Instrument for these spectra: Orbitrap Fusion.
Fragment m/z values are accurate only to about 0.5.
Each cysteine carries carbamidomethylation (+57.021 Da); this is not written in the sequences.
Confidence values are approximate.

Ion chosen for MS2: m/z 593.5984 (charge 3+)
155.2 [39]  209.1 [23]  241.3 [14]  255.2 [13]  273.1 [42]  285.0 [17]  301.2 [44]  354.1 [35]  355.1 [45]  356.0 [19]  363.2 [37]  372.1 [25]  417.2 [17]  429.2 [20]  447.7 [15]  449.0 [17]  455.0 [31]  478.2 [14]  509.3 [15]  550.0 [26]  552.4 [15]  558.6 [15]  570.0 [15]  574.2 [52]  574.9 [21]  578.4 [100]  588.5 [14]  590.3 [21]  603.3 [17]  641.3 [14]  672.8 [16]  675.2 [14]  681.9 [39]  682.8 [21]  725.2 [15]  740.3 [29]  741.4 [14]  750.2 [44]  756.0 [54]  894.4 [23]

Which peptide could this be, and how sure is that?
HYAHTDCPGHADYVK[Label:13C(6)15N(2)]
Probability correct: 0.99
Lower-ranked matches: none in contention

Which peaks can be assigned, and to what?
155.2 y1 +K[Label:13C(6)15N(2)] | 417.2 y3 +YV | 209.1 y3++ | 603.3 y5 +AD | 740.3 y6 +H | 894.4 y8 +PG | 447.7 y8++ | 301.2 b2 +HY | 372.1 b3 +A | 509.3 b4 +H | 255.2 b4++ | 725.2 b6 +TD | 363.2 b6++ | 681.9 b12++ | 455.0 b12+++ | 354.1 b3-H2O | 672.8 b12-H2O++ | 273.1 a2 | 741.4 y6 iso1

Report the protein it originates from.
Elongation factor Tu, mitochondrial (TUFM, P49411), residues 124 to 138.